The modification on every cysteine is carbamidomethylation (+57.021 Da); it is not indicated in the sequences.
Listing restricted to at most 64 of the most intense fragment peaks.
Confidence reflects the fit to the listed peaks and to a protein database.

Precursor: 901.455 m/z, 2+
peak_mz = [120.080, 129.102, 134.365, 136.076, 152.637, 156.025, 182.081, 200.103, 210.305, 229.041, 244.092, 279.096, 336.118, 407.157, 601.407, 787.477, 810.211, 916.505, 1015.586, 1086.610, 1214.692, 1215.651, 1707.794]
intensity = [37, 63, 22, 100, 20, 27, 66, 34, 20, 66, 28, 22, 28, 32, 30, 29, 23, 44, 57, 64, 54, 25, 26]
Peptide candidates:
1) KVFLLGEEVAQYDGAY - probable
Elemental formula: C84H124N18O26; Calculated monoisotopic mass: 1800.8934 Da; Intensity explained: 68%; Cleavages seen: 7 of 15
Ions assigned: 182.081 y1, 601.407 b5, 787.477 b7, 916.505 b8, 1015.586 b9, 1086.610 b10, 1214.692 b11, 407.157 y4-H2O, 200.103 int(AQ), 244.092 int(DGA), 279.096 int(YD), 336.118 int(YDG), 120.080 Imm-F, 136.076 Imm-Y

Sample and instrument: In terms of species, the sample is from Homo sapiens. The sample: material: frontal cortex; clinical group: Alzheimer's disease. Protein digestion was performed with Lys-N. Setup: Orbitrap Eclipse, HCD.